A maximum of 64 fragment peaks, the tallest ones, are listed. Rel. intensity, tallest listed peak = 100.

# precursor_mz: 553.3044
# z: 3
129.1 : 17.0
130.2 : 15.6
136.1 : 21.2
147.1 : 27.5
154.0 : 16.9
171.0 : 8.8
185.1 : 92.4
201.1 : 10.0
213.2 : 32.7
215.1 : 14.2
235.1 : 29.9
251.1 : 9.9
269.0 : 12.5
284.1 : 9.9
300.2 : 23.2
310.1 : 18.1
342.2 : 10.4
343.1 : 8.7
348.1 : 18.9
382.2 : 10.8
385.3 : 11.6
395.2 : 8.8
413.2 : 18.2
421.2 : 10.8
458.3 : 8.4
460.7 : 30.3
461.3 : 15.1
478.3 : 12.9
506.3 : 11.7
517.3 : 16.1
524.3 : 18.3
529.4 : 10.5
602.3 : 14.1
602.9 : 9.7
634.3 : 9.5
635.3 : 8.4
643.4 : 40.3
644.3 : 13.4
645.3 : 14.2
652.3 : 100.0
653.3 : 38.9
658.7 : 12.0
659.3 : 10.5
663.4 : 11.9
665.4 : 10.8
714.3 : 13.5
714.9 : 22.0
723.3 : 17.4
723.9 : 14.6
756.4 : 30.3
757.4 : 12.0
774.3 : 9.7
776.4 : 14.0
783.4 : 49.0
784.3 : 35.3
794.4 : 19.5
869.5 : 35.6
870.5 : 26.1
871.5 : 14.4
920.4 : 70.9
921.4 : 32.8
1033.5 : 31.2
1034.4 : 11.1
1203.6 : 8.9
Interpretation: LVELGLIHMPSSAYK
ID confidence: confident, 99%
Formula: C76H124N18O21S
Calculated mass: 1656.8909 Da
Share of listed intensity explained: 52%
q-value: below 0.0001
Taxon: Trichodesmium erythraeum
Neutral mass: 1656.891 Da
Order not fixed by the main ion series: L1-V2, G5-L6, P10-A13
Peak identities: 147.1 [y1] | 310.1 [y2] | 652.3 [y6] | 783.4 [y7] | 920.4 [y8] | 460.7 [y8++] | 1033.5 [y9] | 517.3 [y9++] | 1203.6 [y11] | 602.3 [y11++] | 658.7 [y12++] | 723.3 [y13++] | 213.2 [b2] | 342.2 [b3] | 756.4 [b14++] | 129.1 [y1-H2O] | 634.3 [y6-H2O] | 185.1 [a2] | 136.1 [immonium Y] | 653.3 [y6 isotope] | 921.4 [y8 isotope] | 1034.4 [y9 isotope]

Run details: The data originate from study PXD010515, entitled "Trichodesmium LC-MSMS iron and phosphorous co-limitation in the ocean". The sample was taken from Trichodesmium erythraeum IMS101. Sample conditions: strain: IMS101. enzyme=trypsin. The spectra were recorded on Orbitrap Fusion. Fragment masses are of low resolution, good to about 0.5 m/z.